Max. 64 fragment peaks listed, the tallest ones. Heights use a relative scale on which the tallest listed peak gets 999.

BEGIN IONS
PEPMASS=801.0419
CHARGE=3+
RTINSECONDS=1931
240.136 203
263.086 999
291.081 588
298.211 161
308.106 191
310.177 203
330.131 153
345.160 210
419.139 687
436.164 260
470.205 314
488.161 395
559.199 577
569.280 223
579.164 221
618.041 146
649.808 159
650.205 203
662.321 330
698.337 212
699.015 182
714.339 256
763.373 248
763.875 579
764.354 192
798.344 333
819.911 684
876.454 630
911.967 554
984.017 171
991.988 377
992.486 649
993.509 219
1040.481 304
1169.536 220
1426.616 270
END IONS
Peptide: C(+39.99)FQC(+57.02)ALLVEKENKNDVC(+57.02)YK, probability 0.75
Observed mass: 2400.104 Da
Labelled peaks:
310.177  y2+ +YK
470.205  y3+ +C(+57.02)
569.280  y4+ +V
798.344  y6+ +ND
1040.481  y8+ +NK
1169.536  y9+ +E
763.373  y12++ +VEK
819.911  y13++ +L
876.454  y14++ +L
911.967  y15++ +A
991.988  y16++ +C(+57.02)
291.081  b2+ +C(+39.99)F
419.139  b3+ +Q
579.164  b4+ +C(+57.02)
650.205  b5+ +A
263.086  a2+
298.211  internal ALL
345.160  internal C(+57.02)AL
436.164  internal FQC(+57.02)
992.486  y16++ M+1

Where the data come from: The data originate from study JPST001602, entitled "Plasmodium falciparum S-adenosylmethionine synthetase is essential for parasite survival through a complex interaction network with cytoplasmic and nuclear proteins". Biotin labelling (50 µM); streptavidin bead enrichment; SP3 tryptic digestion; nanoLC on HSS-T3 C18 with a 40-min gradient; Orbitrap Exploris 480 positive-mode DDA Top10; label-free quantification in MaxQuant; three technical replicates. Experimental condition: organism: Plasmodium falciparum; strain: NF54; extract: streptavidin pull-down of biotinylated proteins; method: nanoLC-MS/MS Orbitrap Exploris 480 DDA positive mode. Protease for the digest: trypsin. Peptides were fragmented with HCD.